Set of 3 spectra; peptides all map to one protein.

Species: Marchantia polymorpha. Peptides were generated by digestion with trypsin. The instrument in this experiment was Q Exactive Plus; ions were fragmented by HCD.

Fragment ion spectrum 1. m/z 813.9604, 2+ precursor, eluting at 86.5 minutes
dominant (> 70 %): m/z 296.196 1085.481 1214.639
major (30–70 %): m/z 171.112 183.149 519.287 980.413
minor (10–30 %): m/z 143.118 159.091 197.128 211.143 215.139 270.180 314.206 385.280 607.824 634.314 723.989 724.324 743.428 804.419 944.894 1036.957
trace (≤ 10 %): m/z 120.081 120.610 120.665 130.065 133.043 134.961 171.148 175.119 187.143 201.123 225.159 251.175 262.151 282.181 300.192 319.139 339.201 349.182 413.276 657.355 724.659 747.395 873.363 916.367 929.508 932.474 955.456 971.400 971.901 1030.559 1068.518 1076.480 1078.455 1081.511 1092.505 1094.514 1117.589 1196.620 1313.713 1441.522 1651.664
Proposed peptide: ITVVPSTWPASEVLK
Conf.: 99%
Close rivals: n/a
Fragment matches: 1214.639 (y11), 296.196 (b3-H2O), 314.206 (b3), 743.428 (y7), 197.128 (b2-H2O), 607.824 (y11²⁺), 159.091 (W immonium), 215.139 (b2), 385.280 (a4), 282.181 (TVV-H2O internal), 929.508 (y8), 1313.713 (y12), 413.276 (b4), 1117.589 (y10), 300.192 (TVV internal), 1196.620 (y11-H2O), 657.355 (y12²⁺), 187.143 (a2), 1030.559 (y9)

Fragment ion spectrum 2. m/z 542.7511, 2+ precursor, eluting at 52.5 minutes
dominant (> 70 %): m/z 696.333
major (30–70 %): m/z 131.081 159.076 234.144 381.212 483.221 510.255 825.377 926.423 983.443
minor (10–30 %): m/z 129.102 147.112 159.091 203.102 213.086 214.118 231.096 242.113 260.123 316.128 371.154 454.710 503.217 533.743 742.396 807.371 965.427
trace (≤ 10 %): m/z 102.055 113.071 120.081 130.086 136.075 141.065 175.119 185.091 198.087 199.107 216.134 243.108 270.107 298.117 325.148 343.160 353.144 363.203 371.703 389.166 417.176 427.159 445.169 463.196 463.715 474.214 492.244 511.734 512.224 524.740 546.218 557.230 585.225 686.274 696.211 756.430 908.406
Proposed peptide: TGTEWEFSK
Conf.: 99%
Close rivals: n/a
Fragment matches: 696.333 (y5), 159.076 (b2), 381.212 (y3), 825.377 (y6), 131.081 (a2), 234.144 (y2), 483.221 (y8-H2O²⁺), 926.423 (y7), 510.255 (y4), 983.443 (y8), 533.743 (precursor-H2O²⁺), 147.112 (y1), 129.102 (y1-H2O), 454.710 (y7-H2O²⁺), 242.113 (b3-H2O), 203.102 (TE-CO internal), 213.086 (TE-H2O internal), 316.128 (EW internal), 231.096 (TE internal), 807.371 (y6-H2O), 371.154 (b4-H2O), 260.123 (b3), 965.427 (y8-H2O), 159.091 (W immonium), 130.086 (y1-NH3), 120.081 (F immonium), 492.244 (y4-H2O), 141.065 (b2-H2O), 463.196 (WEF internal), 216.134 (y2-H2O), 686.274 (b6-H2O), 102.055 (E immonium), 298.117 (EW-H2O internal), 445.169 (EWE internal), 427.159 (EWE-H2O internal), 557.230 (b5-H2O), 389.166 (b4), 908.406 (y7-H2O), 546.218 (TEWE internal), 463.715 (y7²⁺), 417.176 (TEW internal), 363.203 (y3-H2O)

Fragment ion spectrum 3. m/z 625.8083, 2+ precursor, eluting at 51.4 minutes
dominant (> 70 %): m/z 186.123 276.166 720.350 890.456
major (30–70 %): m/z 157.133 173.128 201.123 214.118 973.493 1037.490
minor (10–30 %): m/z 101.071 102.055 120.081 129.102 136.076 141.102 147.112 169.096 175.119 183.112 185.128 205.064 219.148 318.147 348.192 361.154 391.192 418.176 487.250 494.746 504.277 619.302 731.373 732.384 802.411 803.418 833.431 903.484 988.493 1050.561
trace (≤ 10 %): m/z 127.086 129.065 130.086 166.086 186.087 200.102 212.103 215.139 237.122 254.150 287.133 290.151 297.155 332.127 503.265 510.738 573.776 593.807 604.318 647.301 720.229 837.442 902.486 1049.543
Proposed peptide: NVM(+15.99)GITDIDTR
Conf.: 99%
Close rivals: n/a
Fragment matches: 186.123 (a2), 276.166 (y2), 720.350 (y6), 890.456 (y8), 1037.490 (y9), 214.118 (b2), 973.493 (y9-CH4SO), 504.277 (y4), 361.154 (b3), 619.302 (y5), 175.119 (y1), 833.431 (y7), 318.147 (M(+15.99)GI internal), 418.176 (b4), 205.064 (M(+15.99)G internal), 391.192 (y3), 487.250 (y4-NH3), 297.155 (b3-CH4SO), 510.738 (y9-NH3²⁺), 593.807 (precursor-CH4SO²⁺), 215.139 (IT internal)

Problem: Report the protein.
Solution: Carbamoyl phosphate synthase small chain, chloroplastic (AXG93_3846s1130, A0A176VJ68).

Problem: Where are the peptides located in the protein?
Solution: NVMGITDIDTR (180-190), TGTEWEFSK (247-255), ITVVPSTWPASEVLK (288-302).

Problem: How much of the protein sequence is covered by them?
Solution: Coverage 8% (35/453 residues).